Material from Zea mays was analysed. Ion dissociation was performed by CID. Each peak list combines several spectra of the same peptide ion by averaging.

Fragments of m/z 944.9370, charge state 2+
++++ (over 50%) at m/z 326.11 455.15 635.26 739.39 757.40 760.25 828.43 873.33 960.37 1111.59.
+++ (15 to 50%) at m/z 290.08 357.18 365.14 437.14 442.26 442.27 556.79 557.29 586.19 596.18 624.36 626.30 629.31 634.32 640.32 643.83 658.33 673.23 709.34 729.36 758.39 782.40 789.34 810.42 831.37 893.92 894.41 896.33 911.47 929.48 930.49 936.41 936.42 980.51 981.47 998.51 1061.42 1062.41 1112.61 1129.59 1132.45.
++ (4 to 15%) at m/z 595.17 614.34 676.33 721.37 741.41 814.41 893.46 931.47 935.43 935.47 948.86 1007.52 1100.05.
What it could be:
1. TLQVDTVATSLSSMEC[Carbamidomethyl]F	confident
Bond coverage: 12 of 16 | Order taken from the database: T1-V4, C16-F17
Explained peaks: 326.11 is y2 | 455.15 is y3 | 586.19 is y4 | 673.23 is y5 | 760.25 is y6 | 873.33 is y7 | 960.37 is y8 | 1061.42 is y9 | 1132.45 is y10 | 442.26 is b4 | 557.29 is b5 | 658.33 is b6 | 757.40 is b7 | 828.43 is b8 | 929.48 is b9 | 1129.59 is b11 | 437.14 is y3-H2O | 640.32 is b6-H2O | 739.39 is b7-H2O | 810.42 is b8-H2O | 911.47 is b9-H2O | 998.51 is b10-H2O | 1111.59 is b11-H2O | 936.42 is p-NH3^2 | 290.08 is internal EC[Carbamidomethyl] | 758.39 is b7+i | 1062.41 is y9+i | 1112.61 is b11-H2O+i